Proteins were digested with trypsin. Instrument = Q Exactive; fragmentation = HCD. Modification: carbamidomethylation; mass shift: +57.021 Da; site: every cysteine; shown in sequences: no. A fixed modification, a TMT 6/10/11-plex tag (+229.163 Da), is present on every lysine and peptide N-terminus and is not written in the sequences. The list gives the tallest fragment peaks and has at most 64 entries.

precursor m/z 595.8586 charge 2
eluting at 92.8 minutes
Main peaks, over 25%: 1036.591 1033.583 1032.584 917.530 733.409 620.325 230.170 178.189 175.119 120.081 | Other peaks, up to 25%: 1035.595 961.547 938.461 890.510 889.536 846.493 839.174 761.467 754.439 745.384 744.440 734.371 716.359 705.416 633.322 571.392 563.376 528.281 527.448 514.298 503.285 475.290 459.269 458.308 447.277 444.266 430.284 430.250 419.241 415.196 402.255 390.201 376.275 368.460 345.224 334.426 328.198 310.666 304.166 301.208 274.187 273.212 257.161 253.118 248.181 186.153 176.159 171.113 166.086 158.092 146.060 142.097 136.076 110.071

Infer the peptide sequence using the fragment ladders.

The precursor is at m/z 595.8586, its charge is 2+, and its neutral mass is 1189.703 Da.

y series, read from the C-terminus, starting from water plus a proton (19.018):
y1 175.119: +156.101 = R
y2 274.187: +99.068 = V
y3 345.224: +71.037 = A
y4 458.308: +113.084 = L/I
y5 571.392: +113.084 = L/I
y6 761.467: +190.075 = W(+3.99)
y7 890.510: +129.043 = E
From: last y ion; to: whole peptide (MH+); difference: 300.20 = A with the terminal +229.16

b-ion ladder, read starting at the N-terminus, from a single proton (1.007):
b1 301.208: +300.201 = A with the terminal +229.16
b2 430.250: +129.042 = E
b3 620.325: +190.075 = W(+3.99)
b4 733.409: +113.084 = L/I
b5 846.493: +113.084 = L/I
b6 917.530: +71.037 = A
MH+ minus water minus the last b ion: 255.17 = perhaps R + V (order unknown)

AEW(kyn)LLAVR is the matched peptide, and its calculated mass is 1189.702 Da. These steps cannot tell L from I.

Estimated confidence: 0.90
Assigned peaks: 158.09 is y1-NH3, 175.12 is y1, 230.17 is whole tag, 257.16 is y2-NH3, 273.21 is a1, 274.19 is y2, 301.21 is b1, 328.20 is y3-NH3, 345.22 is y3, 402.26 is a2, 430.25 is b2, 458.31 is y4, 571.39 is y5, 620.33 is b3, 705.42 is a4, 733.41 is b4, 744.44 is y6-NH3, 761.47 is y6, 846.49 is b5, 889.54 is a6, 890.51 is y7, 917.53 is b6